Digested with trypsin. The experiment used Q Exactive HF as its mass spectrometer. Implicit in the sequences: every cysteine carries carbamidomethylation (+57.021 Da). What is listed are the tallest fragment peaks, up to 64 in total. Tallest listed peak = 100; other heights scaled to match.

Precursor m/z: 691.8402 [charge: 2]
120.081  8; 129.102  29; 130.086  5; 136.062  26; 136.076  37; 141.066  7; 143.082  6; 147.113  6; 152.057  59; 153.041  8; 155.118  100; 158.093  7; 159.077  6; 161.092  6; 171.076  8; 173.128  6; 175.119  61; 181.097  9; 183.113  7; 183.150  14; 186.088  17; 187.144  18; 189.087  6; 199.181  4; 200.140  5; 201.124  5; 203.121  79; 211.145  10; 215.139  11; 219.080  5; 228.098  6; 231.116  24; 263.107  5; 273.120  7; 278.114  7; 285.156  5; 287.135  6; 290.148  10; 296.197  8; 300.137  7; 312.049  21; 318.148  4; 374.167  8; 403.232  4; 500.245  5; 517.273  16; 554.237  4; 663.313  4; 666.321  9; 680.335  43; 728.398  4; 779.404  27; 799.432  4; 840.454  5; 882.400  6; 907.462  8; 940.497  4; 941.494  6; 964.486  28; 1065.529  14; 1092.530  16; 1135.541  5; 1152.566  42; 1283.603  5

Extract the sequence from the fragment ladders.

With m/z 691.8402 and charge 2+, the precursor has a neutral mass of 1381.666 Da.

The y-ion series, read from the C-terminus, with a start of 19.018 (water plus a proton):
y1 175.119: +156.101 = R
y2 290.148: +115.029 = D
y3 403.232: +113.084 = L/I
y4 517.273: +114.041 = N
y5 680.335: +163.062 = Y
y6 779.404: +99.069 = V
y7 907.462: +128.058 = Q
y8 964.486: +57.024 = G
y9 1065.529: +101.043 = T
y10 1152.566: +87.037 = S
y11 1283.603: +131.037 = M
Taking the last y ion from MH+ leaves 99.07 = V

In the b series, reading runs from the N-terminus and begins at a proton (1.007):
b2 231.116: +230.109 = a gap (could be E + T, or M + V, in either order)
b3 318.148: +87.032 = S

The spectrum matches VMSTGQVYNIDR, whose calculated mass is 1381.666 Da. Telling L from I takes more than these masses.

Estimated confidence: 99%
Labelled peaks: 136.076 (imm Y) | 141.066 (internal-TG-H2O) | 158.093 (y1-NH3) | 159.077 (internal-TG) | 161.092 (internal-ST-CO) | 171.076 (internal-ST-H2O) | 175.119 (y1) | 186.088 (internal-GQ) | 189.087 (internal-ST) | 203.121 (a2) | 219.080 (internal-MS) | 231.116 (b2) | 273.120 (y2-NH3) | 278.114 (internal-YN) | 285.156 (internal-GQV) | 287.135 (internal-TGQ) | 290.148 (y2) | 300.137 (b3-H2O) | 318.148 (b3) | 374.167 (internal-STGQ) | 403.232 (y3) | 500.245 (y4-NH3) | 517.273 (y4) | 663.313 (y5-NH3) | 680.335 (y5) | 779.404 (y6) | 907.462 (y7) | 964.486 (y8) | 1065.529 (y9) | 1135.541 (y10-NH3) | 1152.566 (y10) | 1283.603 (y11)